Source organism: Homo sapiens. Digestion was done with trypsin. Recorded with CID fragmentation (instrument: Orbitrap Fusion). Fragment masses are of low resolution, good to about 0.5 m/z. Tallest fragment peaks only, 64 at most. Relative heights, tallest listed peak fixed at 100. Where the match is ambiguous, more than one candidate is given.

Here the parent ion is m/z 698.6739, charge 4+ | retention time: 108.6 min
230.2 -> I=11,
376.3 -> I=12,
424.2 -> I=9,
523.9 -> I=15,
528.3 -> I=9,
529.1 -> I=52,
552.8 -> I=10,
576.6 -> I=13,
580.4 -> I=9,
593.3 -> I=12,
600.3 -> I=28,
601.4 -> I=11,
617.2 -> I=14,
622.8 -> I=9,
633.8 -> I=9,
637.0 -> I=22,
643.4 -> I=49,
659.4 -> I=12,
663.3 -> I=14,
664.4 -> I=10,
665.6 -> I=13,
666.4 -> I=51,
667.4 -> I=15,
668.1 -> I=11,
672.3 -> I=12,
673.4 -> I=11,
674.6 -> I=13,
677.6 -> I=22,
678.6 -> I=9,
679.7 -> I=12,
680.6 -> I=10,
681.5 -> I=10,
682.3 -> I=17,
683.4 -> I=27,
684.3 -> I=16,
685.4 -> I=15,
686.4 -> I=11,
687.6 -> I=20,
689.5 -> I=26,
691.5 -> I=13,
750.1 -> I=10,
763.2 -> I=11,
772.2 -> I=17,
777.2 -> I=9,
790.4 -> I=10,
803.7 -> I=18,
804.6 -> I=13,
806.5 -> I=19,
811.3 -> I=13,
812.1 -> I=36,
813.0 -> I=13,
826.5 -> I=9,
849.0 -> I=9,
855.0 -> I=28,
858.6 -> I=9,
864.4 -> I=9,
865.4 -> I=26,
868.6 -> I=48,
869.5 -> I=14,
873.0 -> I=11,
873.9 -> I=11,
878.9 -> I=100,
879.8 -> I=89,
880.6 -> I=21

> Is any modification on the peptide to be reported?
Yes, specifically a TMT 6/10/11-plex tag on the N-terminus, a TMT 6/10/11-plex tag on K11, a TMT 6/10/11-plex tag on K16 and a TMT 6/10/11-plex tag on K17.

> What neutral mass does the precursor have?
2790.666 Da, calculated as (m/z − 1.00728) × 4.

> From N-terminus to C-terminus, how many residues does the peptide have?
17 residues long.

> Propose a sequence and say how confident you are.
[TMT6plex]-QFSSADEAALK[TMT6plex]EPIIK[TMT6plex]K[TMT6plex]
Match probability: 99%

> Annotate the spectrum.
529.1 (y5++); 643.4 (y11+++); 868.6 (b12++); 812.1 (y16+++); 865.4 (b6); 376.3 (y1); 864.4 (y9++)

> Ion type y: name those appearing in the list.
y1, y5, y9, y11 and y16.

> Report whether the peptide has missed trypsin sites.
Yes: after K11 and K16 (2 in all).

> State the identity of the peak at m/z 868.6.
Identity of m/z 868.6: b12++ - the first 12 residues (QFSSADEAALKE), charge 2+.

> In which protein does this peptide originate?
Methylcrotonoyl-CoA carboxylase beta chain, mitochondrial (MCCC2, Q9HCC0), residues 496 to 512.